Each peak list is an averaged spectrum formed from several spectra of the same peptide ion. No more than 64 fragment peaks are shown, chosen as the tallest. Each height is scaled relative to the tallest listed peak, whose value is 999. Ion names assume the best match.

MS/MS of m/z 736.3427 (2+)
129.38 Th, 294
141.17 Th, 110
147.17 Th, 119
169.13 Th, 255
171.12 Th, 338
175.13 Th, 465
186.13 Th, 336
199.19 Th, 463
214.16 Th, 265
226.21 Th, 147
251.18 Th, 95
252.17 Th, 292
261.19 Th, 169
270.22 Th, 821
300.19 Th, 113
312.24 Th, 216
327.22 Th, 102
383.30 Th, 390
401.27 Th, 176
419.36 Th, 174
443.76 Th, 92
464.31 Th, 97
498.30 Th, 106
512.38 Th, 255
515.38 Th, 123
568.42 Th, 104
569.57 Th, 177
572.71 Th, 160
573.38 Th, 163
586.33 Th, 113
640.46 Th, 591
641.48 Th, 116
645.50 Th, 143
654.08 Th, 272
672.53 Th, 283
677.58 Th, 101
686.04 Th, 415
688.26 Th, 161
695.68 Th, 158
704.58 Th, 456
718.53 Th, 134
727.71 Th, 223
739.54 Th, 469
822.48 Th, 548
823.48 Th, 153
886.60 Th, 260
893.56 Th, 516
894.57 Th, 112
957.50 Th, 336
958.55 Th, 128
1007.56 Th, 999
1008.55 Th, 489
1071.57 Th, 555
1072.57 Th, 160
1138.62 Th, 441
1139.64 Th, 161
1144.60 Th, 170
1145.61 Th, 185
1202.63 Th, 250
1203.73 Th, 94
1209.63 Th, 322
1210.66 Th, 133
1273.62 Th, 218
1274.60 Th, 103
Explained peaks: 175.13 (y1), 312.24 (y2), 383.30 (y3), 512.38 (y4), 640.46 (y5), 739.54 (y6), 886.60 (y7), 443.76 (y7++), 957.50 (y8), 1071.57 (y9), 1202.63 (y10), 1273.62 (y11), 686.04 (y12++), 199.19 (b2), 270.22 (b3), 401.27 (b4), 515.38 (b5), 586.33 (b6), 252.17 (b3-H2O), 498.30 (b5-NH3), 568.42 (b6-H2O), 171.12 (a2), 727.71 (precursor-H2O++), 641.48 (y5 13C), 958.55 (y8 13C), 1072.57 (y9 13C), 1203.73 (y10 13C), 1274.60 (y11 13C)
Sequence: TPAMNAM[Oxidation]VQEAHR [0.99]
Mods: oxidation on M7
Calculated monoisotopic mass: 1470.6708 Da
Intensity explained: 47%
Residues the ladder does not order: none

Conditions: The material is from Zea mays. Peptides were fragmented with HCD. MS2 resolution: low (0.5 m/z tolerance).